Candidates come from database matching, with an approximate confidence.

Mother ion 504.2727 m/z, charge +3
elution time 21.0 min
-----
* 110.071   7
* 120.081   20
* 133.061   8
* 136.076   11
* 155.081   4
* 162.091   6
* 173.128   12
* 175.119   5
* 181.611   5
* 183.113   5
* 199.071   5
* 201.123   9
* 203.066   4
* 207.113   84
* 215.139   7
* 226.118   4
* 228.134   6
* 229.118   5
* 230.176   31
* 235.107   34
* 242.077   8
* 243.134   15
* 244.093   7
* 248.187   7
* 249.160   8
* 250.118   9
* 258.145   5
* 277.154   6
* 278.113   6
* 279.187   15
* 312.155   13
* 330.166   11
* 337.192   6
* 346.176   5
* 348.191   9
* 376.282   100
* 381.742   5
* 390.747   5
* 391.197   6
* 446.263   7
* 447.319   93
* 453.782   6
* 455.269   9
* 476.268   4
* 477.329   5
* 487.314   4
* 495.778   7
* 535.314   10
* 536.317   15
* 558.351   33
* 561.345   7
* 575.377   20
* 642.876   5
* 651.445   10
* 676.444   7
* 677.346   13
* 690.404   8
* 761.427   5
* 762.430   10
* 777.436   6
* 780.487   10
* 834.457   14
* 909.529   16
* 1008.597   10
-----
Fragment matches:
m/z 120.081: imm(F)
m/z 173.128: int. SL-CO
m/z 183.113: int. SL-H2O
m/z 201.123: int. SL
m/z 203.066: int. SD
m/z 207.113: a2+
m/z 215.139: int. LE-CO
m/z 235.107: b2+
m/z 243.134: int. LE
m/z 244.093: int. DQ
m/z 258.145: int. SLG
m/z 312.155: int. LES-H2O
m/z 330.166: int. LES
m/z 337.192: y4-NH3++
m/z 348.191: b3+
m/z 376.282: y1+
m/z 447.319: y2+
m/z 558.351: y3-NH3+
m/z 575.377: y3+
m/z 677.346: b6+
m/z 690.404: y4+
m/z 777.436: y5+
m/z 834.457: y6+
Call: SFLESLGSDQAK[TMT6plex] [secure, 99%]
Formula: C63[13C]4H108N15[15N]O23; Theoretical neutral mass: 1509.7878 Da; Intensity explained: 62%; Source protein: Chaperone protein HtpG (htpG, P0A6Z5); Organism: Escherichia coli; Observed mass: 1509.796 Da; Order taken from the database: S1-F2, E4-L6

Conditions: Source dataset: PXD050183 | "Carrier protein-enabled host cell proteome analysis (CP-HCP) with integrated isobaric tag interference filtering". This one is from Escherichia coli. Recorded for this sample: strain: DH5-alpha; material: cell lysate digest; medium: LB broth. enzyme=trypsin. Spectra from Orbitrap Fusion, fragmentation method HCD.